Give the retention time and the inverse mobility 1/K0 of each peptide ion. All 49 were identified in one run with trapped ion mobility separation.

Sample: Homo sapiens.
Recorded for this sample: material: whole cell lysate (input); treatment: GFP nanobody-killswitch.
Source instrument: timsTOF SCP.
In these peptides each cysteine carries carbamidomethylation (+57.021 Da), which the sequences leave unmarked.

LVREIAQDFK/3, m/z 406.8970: 26.4 min, 1/K0 0.737
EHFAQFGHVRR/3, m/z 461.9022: 14.9 min, 1/K0 0.732
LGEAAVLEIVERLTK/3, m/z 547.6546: 60.1 min, 1/K0 0.865
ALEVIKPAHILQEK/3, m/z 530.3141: 31.4 min, 1/K0 0.846
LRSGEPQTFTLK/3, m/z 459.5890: 24.1 min, 1/K0 0.789
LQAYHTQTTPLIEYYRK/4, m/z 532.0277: 30.3 min, 1/K0 0.860
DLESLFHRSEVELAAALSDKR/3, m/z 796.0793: 57.2 min, 1/K0 1.040
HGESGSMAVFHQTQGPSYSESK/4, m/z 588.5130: 21.8 min, 1/K0 0.853
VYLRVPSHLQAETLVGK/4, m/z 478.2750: 36.1 min, 1/K0 0.850
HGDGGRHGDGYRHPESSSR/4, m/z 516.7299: 10.1 min, 1/K0 0.817
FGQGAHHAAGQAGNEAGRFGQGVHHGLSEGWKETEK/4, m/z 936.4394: 23.9 min, 1/K0 1.145
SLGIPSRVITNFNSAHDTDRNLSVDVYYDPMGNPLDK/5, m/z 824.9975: 47.4 min, 1/K0 1.004
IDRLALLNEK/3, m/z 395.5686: 29.3 min, 1/K0 0.703
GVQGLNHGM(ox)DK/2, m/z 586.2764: 11.2 min, 1/K0 0.905
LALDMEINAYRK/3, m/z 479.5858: 35.7 min, 1/K0 0.796
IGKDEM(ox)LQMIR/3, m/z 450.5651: 34.1 min, 1/K0 0.763
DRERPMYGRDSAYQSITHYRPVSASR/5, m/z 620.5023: 25.3 min, 1/K0 0.905
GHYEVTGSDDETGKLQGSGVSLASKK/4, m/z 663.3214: 22.5 min, 1/K0 0.932
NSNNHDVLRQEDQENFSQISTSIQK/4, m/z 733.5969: 30.5 min, 1/K0 0.949
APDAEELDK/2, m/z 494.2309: 14.9 min, 1/K0 0.817
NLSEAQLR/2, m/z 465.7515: 17.9 min, 1/K0 0.804
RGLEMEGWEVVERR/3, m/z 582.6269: 34.1 min, 1/K0 0.866
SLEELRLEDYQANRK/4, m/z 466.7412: 28.2 min, 1/K0 0.786
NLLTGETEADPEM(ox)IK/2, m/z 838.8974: 32.0 min, 1/K0 1.058
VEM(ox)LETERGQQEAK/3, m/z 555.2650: 16.9 min, 1/K0 0.822
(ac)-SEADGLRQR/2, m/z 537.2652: 13.8 min, 1/K0 0.882
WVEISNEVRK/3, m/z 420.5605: 24.2 min, 1/K0 0.736
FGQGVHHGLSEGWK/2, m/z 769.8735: 20.2 min, 1/K0 1.050
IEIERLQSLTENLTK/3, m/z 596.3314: 42.8 min, 1/K0 0.810
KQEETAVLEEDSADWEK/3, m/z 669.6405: 29.4 min, 1/K0 0.913
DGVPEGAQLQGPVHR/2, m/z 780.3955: 22.7 min, 1/K0 1.036
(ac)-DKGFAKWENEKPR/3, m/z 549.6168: 20.5 min, 1/K0 0.828
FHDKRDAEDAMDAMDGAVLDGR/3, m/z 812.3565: 33.0 min, 1/K0 0.929
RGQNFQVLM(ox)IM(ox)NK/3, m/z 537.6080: 40.0 min, 1/K0 0.802
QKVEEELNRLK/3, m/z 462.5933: 20.0 min, 1/K0 0.752
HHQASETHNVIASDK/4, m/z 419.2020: 10.9 min, 1/K0 0.725
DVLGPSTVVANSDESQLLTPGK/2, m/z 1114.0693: 42.6 min, 1/K0 1.274
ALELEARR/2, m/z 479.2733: 25.7 min, 1/K0 0.839
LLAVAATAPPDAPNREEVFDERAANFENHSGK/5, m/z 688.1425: 35.6 min, 1/K0 0.932
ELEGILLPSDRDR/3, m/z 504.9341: 35.5 min, 1/K0 0.807
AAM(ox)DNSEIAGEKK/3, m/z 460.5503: 13.1 min, 1/K0 0.744
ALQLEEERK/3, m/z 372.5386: 15.6 min, 1/K0 0.681
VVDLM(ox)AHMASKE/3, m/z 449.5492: 29.5 min, 1/K0 0.770
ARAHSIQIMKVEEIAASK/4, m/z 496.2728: 28.1 min, 1/K0 0.833
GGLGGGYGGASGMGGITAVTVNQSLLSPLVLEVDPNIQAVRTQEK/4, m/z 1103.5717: 61.4 min, 1/K0 1.190
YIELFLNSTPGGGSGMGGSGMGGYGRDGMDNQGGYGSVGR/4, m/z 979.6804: 46.1 min, 1/K0 1.142
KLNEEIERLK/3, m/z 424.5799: 19.3 min, 1/K0 0.725
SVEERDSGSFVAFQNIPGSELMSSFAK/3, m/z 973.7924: 54.7 min, 1/K0 1.028
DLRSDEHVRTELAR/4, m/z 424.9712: 17.7 min, 1/K0 0.760